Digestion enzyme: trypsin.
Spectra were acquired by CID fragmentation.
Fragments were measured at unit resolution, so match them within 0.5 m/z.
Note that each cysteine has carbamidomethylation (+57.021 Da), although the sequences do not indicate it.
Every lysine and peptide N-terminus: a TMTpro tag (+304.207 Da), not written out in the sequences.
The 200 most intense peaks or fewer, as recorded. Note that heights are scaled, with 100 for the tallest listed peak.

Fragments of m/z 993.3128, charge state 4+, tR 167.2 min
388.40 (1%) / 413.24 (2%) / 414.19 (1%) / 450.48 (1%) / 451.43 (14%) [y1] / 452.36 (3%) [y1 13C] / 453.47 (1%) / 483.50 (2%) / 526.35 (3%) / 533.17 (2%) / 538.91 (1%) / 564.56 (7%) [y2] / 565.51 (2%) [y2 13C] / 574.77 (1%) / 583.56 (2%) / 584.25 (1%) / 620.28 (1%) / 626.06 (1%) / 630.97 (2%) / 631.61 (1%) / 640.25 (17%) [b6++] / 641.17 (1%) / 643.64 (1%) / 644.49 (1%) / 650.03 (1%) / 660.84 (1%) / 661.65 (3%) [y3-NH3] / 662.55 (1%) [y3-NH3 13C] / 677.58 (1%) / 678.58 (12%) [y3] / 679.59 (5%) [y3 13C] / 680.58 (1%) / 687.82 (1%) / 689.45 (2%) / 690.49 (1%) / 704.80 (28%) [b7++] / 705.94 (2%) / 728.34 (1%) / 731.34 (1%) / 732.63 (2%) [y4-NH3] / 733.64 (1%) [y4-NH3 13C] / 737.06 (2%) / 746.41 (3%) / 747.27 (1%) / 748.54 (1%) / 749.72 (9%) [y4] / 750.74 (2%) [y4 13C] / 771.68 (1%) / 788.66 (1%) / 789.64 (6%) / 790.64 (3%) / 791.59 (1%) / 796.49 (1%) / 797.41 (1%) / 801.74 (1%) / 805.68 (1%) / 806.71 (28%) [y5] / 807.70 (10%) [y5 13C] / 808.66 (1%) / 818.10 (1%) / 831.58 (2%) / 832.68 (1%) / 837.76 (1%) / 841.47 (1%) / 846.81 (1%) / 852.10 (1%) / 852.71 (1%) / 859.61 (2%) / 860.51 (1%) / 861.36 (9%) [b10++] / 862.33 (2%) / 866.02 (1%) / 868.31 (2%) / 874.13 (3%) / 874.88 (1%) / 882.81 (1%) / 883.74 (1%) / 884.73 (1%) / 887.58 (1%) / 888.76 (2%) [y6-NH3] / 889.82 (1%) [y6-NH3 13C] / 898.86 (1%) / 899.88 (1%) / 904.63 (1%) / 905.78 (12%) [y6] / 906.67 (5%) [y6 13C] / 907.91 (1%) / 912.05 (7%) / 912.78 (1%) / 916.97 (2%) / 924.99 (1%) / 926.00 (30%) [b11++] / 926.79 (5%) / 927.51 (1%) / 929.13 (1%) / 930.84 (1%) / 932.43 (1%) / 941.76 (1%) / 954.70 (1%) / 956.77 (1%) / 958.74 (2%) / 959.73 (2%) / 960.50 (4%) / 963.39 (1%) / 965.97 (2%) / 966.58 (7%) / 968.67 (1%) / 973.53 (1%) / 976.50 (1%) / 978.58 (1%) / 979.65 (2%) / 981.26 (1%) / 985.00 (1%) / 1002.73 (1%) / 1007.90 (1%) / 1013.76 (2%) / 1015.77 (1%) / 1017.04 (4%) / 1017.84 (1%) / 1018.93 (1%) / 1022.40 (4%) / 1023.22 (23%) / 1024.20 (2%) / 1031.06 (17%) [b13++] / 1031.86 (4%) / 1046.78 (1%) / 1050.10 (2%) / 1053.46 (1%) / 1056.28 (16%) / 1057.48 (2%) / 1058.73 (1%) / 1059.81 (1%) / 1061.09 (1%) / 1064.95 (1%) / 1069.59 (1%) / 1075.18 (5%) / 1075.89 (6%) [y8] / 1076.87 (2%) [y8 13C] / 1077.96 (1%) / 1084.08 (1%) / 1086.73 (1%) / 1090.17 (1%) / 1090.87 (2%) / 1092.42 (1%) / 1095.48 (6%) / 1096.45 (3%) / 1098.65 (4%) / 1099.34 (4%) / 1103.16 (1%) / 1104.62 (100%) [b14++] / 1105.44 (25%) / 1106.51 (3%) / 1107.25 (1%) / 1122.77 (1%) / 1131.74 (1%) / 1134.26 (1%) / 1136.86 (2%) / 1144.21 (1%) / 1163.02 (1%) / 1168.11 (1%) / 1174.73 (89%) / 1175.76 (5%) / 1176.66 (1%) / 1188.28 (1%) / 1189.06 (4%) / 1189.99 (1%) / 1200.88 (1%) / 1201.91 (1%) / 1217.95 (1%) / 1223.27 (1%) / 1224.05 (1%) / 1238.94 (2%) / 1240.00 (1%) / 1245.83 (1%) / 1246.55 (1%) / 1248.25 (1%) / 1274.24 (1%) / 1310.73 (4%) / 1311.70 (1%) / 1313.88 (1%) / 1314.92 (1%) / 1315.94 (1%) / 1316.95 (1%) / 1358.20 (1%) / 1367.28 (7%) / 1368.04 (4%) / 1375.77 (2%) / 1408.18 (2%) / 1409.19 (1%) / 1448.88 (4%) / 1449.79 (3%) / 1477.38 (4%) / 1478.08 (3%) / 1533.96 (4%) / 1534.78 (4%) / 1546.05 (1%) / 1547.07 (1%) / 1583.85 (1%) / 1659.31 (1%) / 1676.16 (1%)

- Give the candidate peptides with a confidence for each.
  {"KLDVTIEPSEEPLFPADELYGIVGANLK": "99%"}